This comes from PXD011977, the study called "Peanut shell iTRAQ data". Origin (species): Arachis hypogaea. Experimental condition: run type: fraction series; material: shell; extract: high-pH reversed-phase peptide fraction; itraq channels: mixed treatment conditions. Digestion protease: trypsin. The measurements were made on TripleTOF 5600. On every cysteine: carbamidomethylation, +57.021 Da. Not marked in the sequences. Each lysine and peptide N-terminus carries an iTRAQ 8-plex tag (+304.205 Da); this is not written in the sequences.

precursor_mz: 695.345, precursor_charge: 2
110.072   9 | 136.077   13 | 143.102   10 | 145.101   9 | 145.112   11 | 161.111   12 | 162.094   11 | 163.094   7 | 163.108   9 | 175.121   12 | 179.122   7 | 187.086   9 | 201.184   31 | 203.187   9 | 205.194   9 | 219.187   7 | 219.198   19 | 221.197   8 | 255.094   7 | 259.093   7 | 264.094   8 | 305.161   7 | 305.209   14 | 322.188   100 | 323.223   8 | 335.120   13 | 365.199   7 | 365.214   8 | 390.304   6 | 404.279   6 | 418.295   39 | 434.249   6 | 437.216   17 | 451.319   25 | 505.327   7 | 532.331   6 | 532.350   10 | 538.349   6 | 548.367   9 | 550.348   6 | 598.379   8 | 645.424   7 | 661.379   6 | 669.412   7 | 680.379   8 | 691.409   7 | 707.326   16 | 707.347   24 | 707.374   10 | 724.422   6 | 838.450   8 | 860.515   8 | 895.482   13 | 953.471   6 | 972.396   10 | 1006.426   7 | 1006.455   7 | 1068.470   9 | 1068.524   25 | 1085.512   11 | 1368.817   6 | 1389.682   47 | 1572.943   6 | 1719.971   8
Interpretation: ISADFDN[Deamidated]FR - firm, 99%
Bond coverage: 6 of 8; Order not shown by the fragments: A3-F5
Fragment annotation:
175.121,y1
322.188,y2
437.216,y3
972.396,y8
418.295,b1
505.327,b2
838.450,b5
953.471,b6
1068.524,b7
305.161,y2-NH3
390.304,a1
548.367,a3
1389.682,p
305.209,cleaved tag